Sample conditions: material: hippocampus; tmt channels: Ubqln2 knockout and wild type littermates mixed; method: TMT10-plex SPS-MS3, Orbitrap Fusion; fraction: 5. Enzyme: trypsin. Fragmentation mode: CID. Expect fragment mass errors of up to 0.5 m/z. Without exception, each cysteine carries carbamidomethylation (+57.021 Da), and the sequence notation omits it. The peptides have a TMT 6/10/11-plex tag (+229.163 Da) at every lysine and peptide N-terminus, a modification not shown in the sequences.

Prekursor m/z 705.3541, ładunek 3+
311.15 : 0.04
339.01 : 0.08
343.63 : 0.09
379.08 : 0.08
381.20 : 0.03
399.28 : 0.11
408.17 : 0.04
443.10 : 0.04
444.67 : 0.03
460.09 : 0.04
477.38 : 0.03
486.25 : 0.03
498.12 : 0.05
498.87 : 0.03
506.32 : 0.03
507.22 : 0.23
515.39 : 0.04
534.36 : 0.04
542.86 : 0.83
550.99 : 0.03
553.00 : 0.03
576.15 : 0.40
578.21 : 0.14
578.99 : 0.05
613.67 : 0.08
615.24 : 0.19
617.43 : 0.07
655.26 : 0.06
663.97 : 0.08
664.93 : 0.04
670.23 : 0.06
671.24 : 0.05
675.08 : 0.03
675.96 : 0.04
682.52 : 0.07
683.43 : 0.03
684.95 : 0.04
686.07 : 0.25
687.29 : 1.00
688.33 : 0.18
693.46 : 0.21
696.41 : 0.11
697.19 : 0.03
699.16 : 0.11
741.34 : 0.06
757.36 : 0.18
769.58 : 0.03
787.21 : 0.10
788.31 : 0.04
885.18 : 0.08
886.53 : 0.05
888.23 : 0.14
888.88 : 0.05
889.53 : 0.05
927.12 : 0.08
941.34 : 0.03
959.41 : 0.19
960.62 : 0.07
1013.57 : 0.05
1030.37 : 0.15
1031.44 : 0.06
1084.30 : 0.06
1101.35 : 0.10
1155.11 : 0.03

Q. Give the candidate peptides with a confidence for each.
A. {"QQEAAQQAAATTASEHSR": "secure, 98%"}

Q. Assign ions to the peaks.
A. b8^2 or y11-17^2 at 542.86, y6 or b4 at 686.07, y9 at 959.41, b5 at 757.36, y10 at 1030.37, y8 at 888.23, b9^2 at 578.21, y3 at 399.28, y11 at 1101.35, y7 at 787.21, y6^2 or b4^2 at 343.63, b10^2 at 613.67, b6 at 885.18, y10 iso1 at 1031.44, y7 iso1 at 788.31, b2 at 486.25

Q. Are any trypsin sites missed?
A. No missed cleavages.

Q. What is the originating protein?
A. Sodium channel protein type 1 subunit alpha (Scn1a, A2APX8, Mus musculus), residues 454 to 471.

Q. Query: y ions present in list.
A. y3, y7, y8, y9, y10 and y11.

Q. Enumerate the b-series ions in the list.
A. b2, b5, b6, b9 and b10.